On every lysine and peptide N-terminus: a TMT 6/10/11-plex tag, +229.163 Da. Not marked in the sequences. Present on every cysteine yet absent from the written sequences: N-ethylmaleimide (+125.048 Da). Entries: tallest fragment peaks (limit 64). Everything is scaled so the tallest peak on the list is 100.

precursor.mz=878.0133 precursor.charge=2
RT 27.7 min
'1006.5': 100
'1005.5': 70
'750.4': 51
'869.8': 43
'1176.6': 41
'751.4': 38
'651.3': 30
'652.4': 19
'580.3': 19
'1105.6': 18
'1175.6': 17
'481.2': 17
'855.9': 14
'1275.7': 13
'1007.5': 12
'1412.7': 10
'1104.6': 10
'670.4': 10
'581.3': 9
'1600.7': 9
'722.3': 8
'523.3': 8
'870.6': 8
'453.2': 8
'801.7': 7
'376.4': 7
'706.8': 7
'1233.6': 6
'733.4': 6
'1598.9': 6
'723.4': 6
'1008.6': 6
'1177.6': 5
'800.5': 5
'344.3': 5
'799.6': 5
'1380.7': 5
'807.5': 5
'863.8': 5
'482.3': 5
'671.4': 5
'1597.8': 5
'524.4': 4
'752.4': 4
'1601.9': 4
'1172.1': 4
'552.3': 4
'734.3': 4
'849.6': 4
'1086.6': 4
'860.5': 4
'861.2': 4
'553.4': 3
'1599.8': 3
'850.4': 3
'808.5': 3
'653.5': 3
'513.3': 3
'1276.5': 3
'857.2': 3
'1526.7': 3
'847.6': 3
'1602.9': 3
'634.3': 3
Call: NHVAVPTHFFK
Confidence: 99%
Formula: C78[13C]8H129N19[15N]2O18; Monoisotopic mass: 1754.0034 Da; Explained intensity: 46%; Cleavages seen: 9 of 10; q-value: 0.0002; Protein's organism: Mus musculus; Measured neutral mass: 1754.012 Da
Explained peaks: 344.3 [b(1)] | 453.2 [a(2)] | 481.2 [b(2)] | 482.3 [b(2) iso1] | 523.3 [y(2)] | 552.3 [a(3)] | 580.3 [b(3)] | 581.3 [b(3) iso1] | 634.3 [b(4)-NH3] | 651.3 [b(4)] | 670.4 [y(3)] | 671.4 [y(3) iso1] | 722.3 [a(5)] | 733.4 [b(5)-NH3] | 734.3 [b(5)-NH3 iso1] | 750.4 [b(5)] | 807.5 [y(4)] | 808.5 [y(4) iso1] | 847.6 [b(6)] | 869.8 [parent-NH3++] | 1005.5 [y(6)] | 1086.6 [y(7)-H2O] | 1104.6 [y(7)] | 1175.6 [y(8)]

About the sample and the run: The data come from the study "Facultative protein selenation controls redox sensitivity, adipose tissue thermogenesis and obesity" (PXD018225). In terms of species, the sample is from Mus musculus. Tissue homogenized with TCEP and iodoacetamide or NEM alkylation, LysC/trypsin digestion, C18 SPE; nanoLC C18 180 min gradient, data-dependent MS/MS on Orbitrap (Fusion/Velos), some experiments with TMT SPS-MS3 quantitation. Enzymatic digestion was performed using trypsin. Data were collected with CID fragmentation on LTQ Orbitrap Velos. Fragments were measured at unit resolution, so match them within 0.5 m/z.